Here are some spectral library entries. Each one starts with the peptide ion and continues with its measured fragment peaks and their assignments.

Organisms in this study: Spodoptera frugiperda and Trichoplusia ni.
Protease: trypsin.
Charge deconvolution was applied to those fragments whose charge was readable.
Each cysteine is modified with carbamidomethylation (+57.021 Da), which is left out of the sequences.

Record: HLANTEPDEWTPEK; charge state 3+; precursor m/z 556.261
120.081 -> 66
127.050 -> 59
136.076 -> 93
147.113 -> 114 "y1"
159.093 -> 112 "Imm-W"
173.619 -> 64
175.120 -> 87
178.211 -> 156
185.092 -> 68 "int. PD-28"
213.087 -> 279 "int. PD"
216.099 -> 404 "int. NT"
223.158 -> 94 "a2"
227.104 -> 75 "int. EP"
244.166 -> 125
248.072 -> 91
250.265 -> 68
251.151 -> 387 "b2"
260.138 -> 154 "b5-18^2"
294.180 -> 99
304.177 -> 93 "b3-18"
308.707 -> 103
310.666 -> 75
315.170 -> 74
324.661 -> 103 "b6-18^2"
342.129 -> 117 "int. EPD"
373.210 -> 656 "y3"
436.229 -> 101 "b4"
471.775 -> 365
474.257 -> 161 "y4"
501.235 -> 416 "y8^2"
519.266 -> 516 "b5-18"
537.276 -> 467 "b5"
603.820 -> 104
629.266 -> 95
666.319 -> 135 "b6"
682.855 -> 89
683.365 -> 289
683.859 -> 324
766.355 -> 218
771.360 -> 98 "y6-18"
789.385 -> 98 "y6"
797.453 -> 114
865.423 -> 111
904.411 -> 163 "y7"
1001.453 -> 999 "y8"
1264.677 -> 217
Assignment confidence: confident

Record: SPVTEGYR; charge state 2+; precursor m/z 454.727
123.069 -> 11
129.102 -> 17
130.065 -> 17
130.086 -> 14
136.076 -> 23 "Imm-Y"
138.110 -> 13
147.423 -> 23
157.097 -> 225 "a2"
159.092 -> 15
169.134 -> 186 "int. PV-28"
175.119 -> 77 "y1"
185.078 -> 16
185.092 -> 226 "b2"
197.128 -> 66 "int. PV"
201.124 -> 17 "int. VT"
239.162 -> 100
266.149 -> 25 "b3-18"
280.922 -> 18
284.162 -> 37 "b3"
331.677 -> 18
395.206 -> 146 "y3"
402.206 -> 58 "y7-18^2"
506.764 -> 19
524.248 -> 204 "y4"
560.077 -> 16
608.274 -> 21 "y5-17"
625.295 -> 999 "y5"
634.284 -> 45
648.304 -> 20
724.363 -> 592 "y6"
821.412 -> 241 "y7"
Assignment confidence: confident

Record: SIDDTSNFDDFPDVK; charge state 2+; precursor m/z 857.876
120.081 -> 14 "Imm-F"
128.107 -> 30
129.102 -> 39 "y1-18"
130.086 -> 28 "y1-17"
147.113 -> 82 "y1"
171.075 -> 25 "int. TS-18"
173.129 -> 999 "a2"
178.211 -> 25
189.087 -> 23 "int. TS"
201.124 -> 234 "b2"
202.082 -> 13 "int. SN"
203.066 -> 14 "int. DD-28"
213.088 -> 95 "int. PD"
217.081 -> 54 "int. DT"
228.171 -> 23 "y2-18"
229.118 -> 15 "int. ID"
231.061 -> 62 "int. DD"
246.181 -> 243 "y2"
262.118 -> 13 "int. NF"
284.160 -> 33
286.104 -> 37
312.156 -> 102 "int. PDV"
314.099 -> 66 "int. DDT-18"
316.149 -> 89 "b3"
332.109 -> 107 "int. DDT"
344.145 -> 14 "int. IDD"
360.156 -> 33 "int. DFP"
361.207 -> 45 "y3"
378.129 -> 64 "int. FDD"
383.122 -> 43
401.129 -> 55
431.176 -> 55 "b4"
440.250 -> 31 "y4-18"
458.262 -> 753 "y4"
492.172 -> 35 "int. NFDD"
498.148 -> 14
514.216 -> 25 "b5-18"
516.163 -> 13
532.224 -> 40 "b5"
565.223 -> 33
583.238 -> 26
587.319 -> 28 "y5-18"
601.248 -> 26 "b6-18"
605.331 -> 354 "y5"
663.226 -> 39
680.249 -> 63
720.359 -> 170 "y6"
726.277 -> 13
835.382 -> 256 "y7"
910.306 -> 24
982.451 -> 235 "y8"
1039.374 -> 28
1057.361 -> 38
1079.465 -> 28 "y9-17"
1096.492 -> 197 "y9"
1165.520 -> 29 "y10-18"
1183.527 -> 335 "y10"
1284.571 -> 171 "y11"
1382.587 -> 14
1399.600 -> 115 "y12"
1496.637 -> 43
1497.591 -> 63 "y13-17"
1514.626 -> 292 "y13"
1713.729 -> 60
Assignment confidence: confident

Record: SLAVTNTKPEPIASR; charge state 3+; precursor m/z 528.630
128.107 -> 11
129.103 -> 59
143.118 -> 52 "int. AV-28"
171.113 -> 35 "int. AV"
173.129 -> 584 "a2"
175.120 -> 12 "y1"
185.128 -> 10 "int. LA"
188.103 -> 12 "int. TN-28"
201.124 -> 247 "b2"
212.140 -> 24 "int. TK-18"
216.098 -> 55 "int. TN"
230.150 -> 57 "int. TK"
272.161 -> 171 "b3"
299.136 -> 14 "int. TNT-18"
315.167 -> 11 "int. VTN"
317.145 -> 44 "int. TNT"
326.183 -> 13 "int. NTK-18"
327.166 -> 11
333.188 -> 19 "y3"
344.193 -> 12 "int. NTK"
385.209 -> 27
410.203 -> 16
416.213 -> 15 "int. VTNT"
427.232 -> 23
428.216 -> 19
469.245 -> 10
487.251 -> 29
499.785 -> 16 "y9^2"
526.300 -> 15 "y5-17"
543.325 -> 144 "y5"
548.296 -> 11 "y10-17^2"
672.368 -> 27 "y6"
674.860 -> 10
751.411 -> 10 "y7-18"
752.396 -> 21 "y7-17"
769.422 -> 999 "y7"
897.518 -> 163 "y8"
998.565 -> 69 "y9"
1095.575 -> 13 "y10-17"
1112.608 -> 123 "y10"
1195.640 -> 83 "y11-18"
1196.622 -> 11 "y11-17"
1213.653 -> 441 "y11"
1294.706 -> 26 "y12-18"
1312.722 -> 221 "y12"
1365.746 -> 88 "y13-18"
1367.736 -> 22
1383.760 -> 701 "y13"
Assignment confidence: confident

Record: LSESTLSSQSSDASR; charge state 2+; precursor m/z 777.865
171.076 -> 16 "int. ST-18"
173.129 -> 45 "a2"
175.120 -> 22 "y1"
178.236 -> 36
183.114 -> 48 "b2-18"
184.291 -> 11
187.145 -> 13
189.088 -> 15 "int. ST"
192.603 -> 11
199.071 -> 47 "int. SE-18"
201.124 -> 78 "b2"
217.082 -> 44 "int. SE"
262.153 -> 27 "y2"
266.151 -> 13
284.162 -> 57
286.104 -> 47 "int. SES-18"
300.120 -> 51
304.115 -> 16 "int. SES"
312.156 -> 89 "b3-18"
333.189 -> 131 "y3"
369.142 -> 49
371.194 -> 17
387.153 -> 57
399.188 -> 27 "b4-18"
406.278 -> 15
448.218 -> 17 "y4"
464.216 -> 16
482.224 -> 83
500.238 -> 66 "b5-18"
535.247 -> 27 "y5"
622.278 -> 155 "y6"
733.327 -> 21
750.341 -> 104 "y7"
760.370 -> 20
837.370 -> 399 "y8"
888.393 -> 16
906.385 -> 80 "y9-18"
924.402 -> 999 "y9"
924.612 -> 26
1020.468 -> 17 "b10"
1037.491 -> 414 "y10"
1138.530 -> 233 "y11"
1189.536 -> 27
1225.570 -> 307 "y12"
1354.604 -> 55 "y13"
1355.624 -> 21
1370.956 -> 15
1371.353 -> 15
1441.652 -> 63 "y14"
Assignment confidence: confident

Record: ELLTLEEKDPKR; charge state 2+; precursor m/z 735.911
129.102 -> 21
156.138 -> 17
175.119 -> 189 "y1"
187.143 -> 38
197.128 -> 73
208.637 -> 16
215.139 -> 396 "a2"
225.124 -> 28 "b2-18"
240.137 -> 28
243.135 -> 360 "b2"
299.490 -> 22
326.171 -> 28 "int. TLE-18"
338.210 -> 36 "b3-18"
344.183 -> 32 "int. TLE"
349.926 -> 21
356.217 -> 41 "b3"
383.240 -> 28 "y3-17"
400.267 -> 999 "y3"
417.796 -> 23
421.245 -> 84
439.254 -> 175 "b4-18"
457.266 -> 81 "b4"
479.905 -> 23
498.278 -> 32
507.782 -> 36 "y8^2"
515.296 -> 96 "y4"
605.840 -> 22 "y10-18^2"
643.389 -> 121 "y5"
653.738 -> 19
671.389 -> 32 "y11^2"
671.776 -> 31
739.992 -> 22
772.430 -> 308 "y6"
829.425 -> 34
883.466 -> 28 "y7-18"
895.615 -> 25
901.473 -> 629 "y7"
942.510 -> 26
1014.563 -> 410 "y8"
1053.548 -> 68 "b9-18"
1071.572 -> 276
1115.595 -> 180
1115.603 -> 685 "y9"
1203.535 -> 24
1228.690 -> 409 "y10"
1452.814 -> 286
Assignment confidence: confident